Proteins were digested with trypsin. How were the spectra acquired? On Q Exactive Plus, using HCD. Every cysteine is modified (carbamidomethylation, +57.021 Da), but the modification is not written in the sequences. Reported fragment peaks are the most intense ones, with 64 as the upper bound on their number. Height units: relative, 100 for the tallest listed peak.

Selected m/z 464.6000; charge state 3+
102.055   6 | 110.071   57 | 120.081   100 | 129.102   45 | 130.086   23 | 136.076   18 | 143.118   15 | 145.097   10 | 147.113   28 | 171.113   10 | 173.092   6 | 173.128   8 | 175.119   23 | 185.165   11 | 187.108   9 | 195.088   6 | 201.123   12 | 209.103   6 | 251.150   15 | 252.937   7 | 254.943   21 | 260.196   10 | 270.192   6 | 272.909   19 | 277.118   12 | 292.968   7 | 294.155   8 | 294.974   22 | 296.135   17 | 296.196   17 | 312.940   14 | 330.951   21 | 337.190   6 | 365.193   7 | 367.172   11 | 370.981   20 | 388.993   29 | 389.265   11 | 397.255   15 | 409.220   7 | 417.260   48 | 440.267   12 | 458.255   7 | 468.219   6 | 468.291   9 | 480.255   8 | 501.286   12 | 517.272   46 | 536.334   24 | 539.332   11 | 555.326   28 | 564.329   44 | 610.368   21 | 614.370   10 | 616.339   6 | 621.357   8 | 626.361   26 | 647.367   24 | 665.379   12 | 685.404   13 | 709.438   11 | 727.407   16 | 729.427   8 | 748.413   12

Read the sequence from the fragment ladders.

Neutral precursor mass: 1390.778 Da, from m/z 464.6000 at charge 3+.

y ions: C-terminus first, starting mass water plus a proton (19.018):
y1 147.113: +128.095 = K
y2 260.196: +113.083 = L/I
y3 397.255: +137.059 = H
y4 468.291: +71.036 = A
y5 555.326: +87.035 = S
y6 626.361: +71.035 = A
y7 727.407: +101.046 = T
Subtracting the last y ion from MH+: 664.38 = residues not identified by this step

b ions: N-terminus first, starting mass one proton (1.007):
b2 270.192: +269.185 = possibly L/I + R
b3 417.260: +147.068 = F
b4 564.329: +147.069 = F
b5 665.379: +101.050 = T

Together the steps give [269.185]FFTTASAHLK, with each open stretch written as its mass. L stands for leucine or isoleucine, which have the same mass.

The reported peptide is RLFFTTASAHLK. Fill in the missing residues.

RL accounts for the 269.185 gap (calc. 269.185).
Its calculated mass is 1390.772 Da, and the precursor gives 1390.778.

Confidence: 0.99
Peak labels: 110.071 = imm H; 120.081 = imm F; 129.102 = y1-H2O; 130.086 = y1-NH3; 145.097 = int. TA-CO; 147.113 = y1; 173.092 = int. TA; 209.103 = int. AH; 251.150 = int. HL; 260.196 = y2; 270.192 = b2; 296.135 = int. SAH; 367.172 = int. ASAH; 389.265 = a3; 397.255 = y3; 409.220 = int. SAHL; 417.260 = b3; 468.291 = y4; 536.334 = a4; 555.326 = y5; 564.329 = b4; 626.361 = y6; 647.367 = b5-H2O; 665.379 = b5; 727.407 = y7; 748.413 = b6-H2O
Further peaks fit a co-eluting peptide: KVLCLAVAVGHVK, 3+, precursor 465.29. Ions: 501.286 = b4; 539.332 = y5; 610.368 = y6; 614.370 = b5; 685.404 = b6; 709.438 = y7